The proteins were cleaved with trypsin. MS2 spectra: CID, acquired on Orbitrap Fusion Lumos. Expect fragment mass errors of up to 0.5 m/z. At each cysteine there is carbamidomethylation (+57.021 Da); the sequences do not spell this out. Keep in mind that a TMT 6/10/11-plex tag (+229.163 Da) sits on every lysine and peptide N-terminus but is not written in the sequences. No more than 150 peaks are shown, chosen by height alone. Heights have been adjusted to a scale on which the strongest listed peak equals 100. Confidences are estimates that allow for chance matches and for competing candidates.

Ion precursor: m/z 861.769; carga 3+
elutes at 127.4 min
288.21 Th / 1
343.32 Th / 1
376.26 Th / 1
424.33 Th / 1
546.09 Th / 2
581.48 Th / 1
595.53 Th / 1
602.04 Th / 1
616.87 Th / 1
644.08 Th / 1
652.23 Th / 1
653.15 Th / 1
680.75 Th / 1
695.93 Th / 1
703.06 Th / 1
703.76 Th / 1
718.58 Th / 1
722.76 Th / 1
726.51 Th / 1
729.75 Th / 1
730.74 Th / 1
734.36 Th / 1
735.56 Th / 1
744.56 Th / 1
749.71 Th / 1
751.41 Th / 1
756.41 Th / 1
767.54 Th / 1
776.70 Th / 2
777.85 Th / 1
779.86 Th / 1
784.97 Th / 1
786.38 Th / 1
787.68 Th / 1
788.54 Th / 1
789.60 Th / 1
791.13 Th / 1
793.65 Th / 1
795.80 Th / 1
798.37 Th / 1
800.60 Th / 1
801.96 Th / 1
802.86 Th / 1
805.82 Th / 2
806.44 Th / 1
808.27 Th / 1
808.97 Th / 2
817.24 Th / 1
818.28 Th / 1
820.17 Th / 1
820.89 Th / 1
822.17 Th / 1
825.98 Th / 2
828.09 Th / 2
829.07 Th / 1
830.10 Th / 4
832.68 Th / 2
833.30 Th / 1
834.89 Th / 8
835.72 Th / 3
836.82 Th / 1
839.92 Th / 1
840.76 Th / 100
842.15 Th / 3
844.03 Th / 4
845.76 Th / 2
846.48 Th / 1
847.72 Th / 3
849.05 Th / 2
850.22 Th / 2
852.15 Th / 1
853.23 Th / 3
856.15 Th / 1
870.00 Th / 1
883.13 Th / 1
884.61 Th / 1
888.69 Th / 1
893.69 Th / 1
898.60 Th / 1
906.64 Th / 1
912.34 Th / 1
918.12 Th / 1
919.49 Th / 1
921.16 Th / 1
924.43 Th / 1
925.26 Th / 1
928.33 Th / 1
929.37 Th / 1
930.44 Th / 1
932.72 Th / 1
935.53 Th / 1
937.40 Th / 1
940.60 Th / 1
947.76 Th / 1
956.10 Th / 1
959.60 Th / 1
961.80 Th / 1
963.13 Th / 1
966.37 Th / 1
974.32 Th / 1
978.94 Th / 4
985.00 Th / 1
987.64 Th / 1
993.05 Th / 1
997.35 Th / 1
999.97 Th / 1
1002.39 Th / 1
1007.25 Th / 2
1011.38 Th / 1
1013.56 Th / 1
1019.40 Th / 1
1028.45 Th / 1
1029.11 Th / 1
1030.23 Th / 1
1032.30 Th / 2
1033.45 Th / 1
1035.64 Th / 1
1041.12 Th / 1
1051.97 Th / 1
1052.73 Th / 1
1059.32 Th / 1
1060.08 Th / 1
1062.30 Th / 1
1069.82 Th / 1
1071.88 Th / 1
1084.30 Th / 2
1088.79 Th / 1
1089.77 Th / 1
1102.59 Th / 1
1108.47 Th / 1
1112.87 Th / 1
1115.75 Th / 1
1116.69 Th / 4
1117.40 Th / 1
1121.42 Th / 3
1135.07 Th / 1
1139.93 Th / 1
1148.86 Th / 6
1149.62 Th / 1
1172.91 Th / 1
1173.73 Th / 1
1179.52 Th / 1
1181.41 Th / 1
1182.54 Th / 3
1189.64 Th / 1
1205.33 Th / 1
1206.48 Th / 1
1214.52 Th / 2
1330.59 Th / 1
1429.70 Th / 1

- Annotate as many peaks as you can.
  b11++	776.70
b5	847.72
y19++	1121.42
b18++	1148.86

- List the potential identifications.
  LGQYRNEVNTM[Oxidation]LGQSTEELR
How sure: 99%

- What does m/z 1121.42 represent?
  Identity of m/z 1121.42: y19++ - the last 19 residues (GQYRNEVNTMLGQSTEELR), charge 2+.

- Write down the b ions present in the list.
  b5, b11 and b18.

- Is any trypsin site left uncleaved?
  1, namely after R5.

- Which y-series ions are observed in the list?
  y19.